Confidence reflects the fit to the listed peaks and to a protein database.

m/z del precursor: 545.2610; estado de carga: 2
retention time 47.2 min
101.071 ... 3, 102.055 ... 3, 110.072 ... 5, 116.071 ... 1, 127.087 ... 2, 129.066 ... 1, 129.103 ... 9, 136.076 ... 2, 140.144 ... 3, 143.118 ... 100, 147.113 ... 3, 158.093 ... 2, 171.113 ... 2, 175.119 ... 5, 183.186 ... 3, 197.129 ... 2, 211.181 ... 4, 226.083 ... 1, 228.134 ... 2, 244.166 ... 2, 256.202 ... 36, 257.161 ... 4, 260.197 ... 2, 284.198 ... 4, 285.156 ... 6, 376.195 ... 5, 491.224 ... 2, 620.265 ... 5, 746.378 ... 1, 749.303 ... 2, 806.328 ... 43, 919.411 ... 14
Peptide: (cam)-ILGEEDNSR, fairly confident
Molecular formula: C43H72N14O19
Theoretical neutral mass: 1088.5098 Da
Precursor error: -2.2 ppm
Share of listed intensity explained: 80%
Organism: Homo sapiens
Observed mass: 1088.507 Da
Assigned peaks:
101.071 ... 3 <unassigned>, 102.055 ... 3 <immonium E>, 110.072 ... 5 <unassigned>, 116.071 ... 1 <unassigned>, 127.087 ... 2 <unassigned>, 129.066 ... 1 <unassigned>, 129.103 ... 9 <unassigned>, 136.076 ... 2 <unassigned>, 140.144 ... 3 <unassigned>, 143.118 ... 100 <a1>, 147.113 ... 3 <unassigned>, 158.093 ... 2 <y1-NH3>, 171.113 ... 2 <b1>, 175.119 ... 5 <y1>, 183.186 ... 3 <unassigned>, 197.129 ... 2 <unassigned>, 211.181 ... 4 <unassigned>, 226.083 ... 1 <unassigned>, 228.134 ... 2 <unassigned>, 244.166 ... 2 <unassigned>, 256.202 ... 36 <a2>, 257.161 ... 4 <unassigned>, 260.197 ... 2 <unassigned>, 284.198 ... 4 <b2>, 285.156 ... 6 <unassigned>, 376.195 ... 5 <y3>, 491.224 ... 2 <y4>, 620.265 ... 5 <y5>, 746.378 ... 1 <unassigned>, 749.303 ... 2 <y6>, 806.328 ... 43 <y7>, 919.411 ... 14 <y8>

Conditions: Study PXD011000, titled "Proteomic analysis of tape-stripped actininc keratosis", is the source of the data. The sample was sourced from Homo sapiens. Sample conditions: material: skin stratum corneum (tape strip); clinical group: actinic keratosis lesion. Enzyme used for proteolysis: trypsin. Peptides were fragmented with HCD and the spectra were recorded on Q Exactive.